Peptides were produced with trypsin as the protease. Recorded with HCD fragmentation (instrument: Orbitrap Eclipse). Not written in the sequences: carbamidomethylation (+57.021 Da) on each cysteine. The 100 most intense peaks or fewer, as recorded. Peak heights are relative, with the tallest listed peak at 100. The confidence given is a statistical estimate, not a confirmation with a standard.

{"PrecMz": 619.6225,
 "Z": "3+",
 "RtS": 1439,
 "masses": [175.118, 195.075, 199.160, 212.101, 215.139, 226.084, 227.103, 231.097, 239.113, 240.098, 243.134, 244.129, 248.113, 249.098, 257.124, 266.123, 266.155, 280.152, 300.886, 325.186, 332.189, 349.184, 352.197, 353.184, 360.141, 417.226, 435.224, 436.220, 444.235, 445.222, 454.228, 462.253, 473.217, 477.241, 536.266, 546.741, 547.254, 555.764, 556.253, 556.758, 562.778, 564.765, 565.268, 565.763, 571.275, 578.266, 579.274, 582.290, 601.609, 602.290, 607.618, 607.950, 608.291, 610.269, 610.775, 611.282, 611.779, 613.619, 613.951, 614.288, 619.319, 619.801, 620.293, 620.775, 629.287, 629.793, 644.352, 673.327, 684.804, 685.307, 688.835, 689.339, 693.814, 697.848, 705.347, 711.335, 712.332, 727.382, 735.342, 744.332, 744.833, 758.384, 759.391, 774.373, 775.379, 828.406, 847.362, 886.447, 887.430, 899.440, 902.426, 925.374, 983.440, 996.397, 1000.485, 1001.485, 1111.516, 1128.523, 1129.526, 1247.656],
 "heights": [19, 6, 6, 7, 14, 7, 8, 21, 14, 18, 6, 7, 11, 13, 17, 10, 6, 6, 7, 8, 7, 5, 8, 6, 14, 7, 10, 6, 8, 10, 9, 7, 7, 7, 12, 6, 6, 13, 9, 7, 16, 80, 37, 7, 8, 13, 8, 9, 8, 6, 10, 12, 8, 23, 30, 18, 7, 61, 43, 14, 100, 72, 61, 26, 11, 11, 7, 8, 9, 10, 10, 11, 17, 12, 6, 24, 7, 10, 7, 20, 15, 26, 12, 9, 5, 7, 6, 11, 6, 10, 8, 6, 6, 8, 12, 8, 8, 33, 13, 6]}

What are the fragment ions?
m/z 536.266: y5
m/z 673.327: y6
m/z 774.373: y7
m/z 902.426: y8
m/z 1128.523: y10
m/z 564.765: y10^2
m/z 629.287: y11^2
m/z 693.814: y12^2
m/z 744.332: y13^2
m/z 257.124: b2
m/z 244.129: y2-NH3
m/z 555.764: y10-H2O^2
m/z 556.253: y10-NH3^2
m/z 684.804: y12-H2O^2
m/z 239.113: b2-H2O
m/z 240.098: b2-NH3
m/z 352.197: b3-H2O
m/z 353.184: b3-NH3
m/z 454.228: b4-NH3
m/z 582.290: b5-H2O
m/z 711.335: b6-H2O
m/z 847.362: b15-NH3^2
m/z 613.619: parent-H2O^3
m/z 215.139: internal IT
m/z 227.103: internal EP
m/z 231.097: internal TE
m/z 360.141: internal TEE
m/z 556.758: y10-NH3^2 iso1
m/z 565.268: y10^2 iso1
m/z 613.951: parent-H2O^3 iso1
m/z 614.288: parent-H2O^3 iso2
m/z 629.793: y11^2 iso1
m/z 685.307: y12-H2O^2 iso1
m/z 712.332: b6-H2O iso1
m/z 744.833: y13^2 iso1
m/z 775.379: y7 iso1
m/z 1129.526: y10 iso1

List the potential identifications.
QQITEEPEQTHTSSNK - near certain, 99%
Likely interfering peptide: QHPVPPAQNQNQNQVR [z=3] - y1 175.118, b2 266.123, b7 727.382, y6 758.384, y7 886.447, y8 1000.485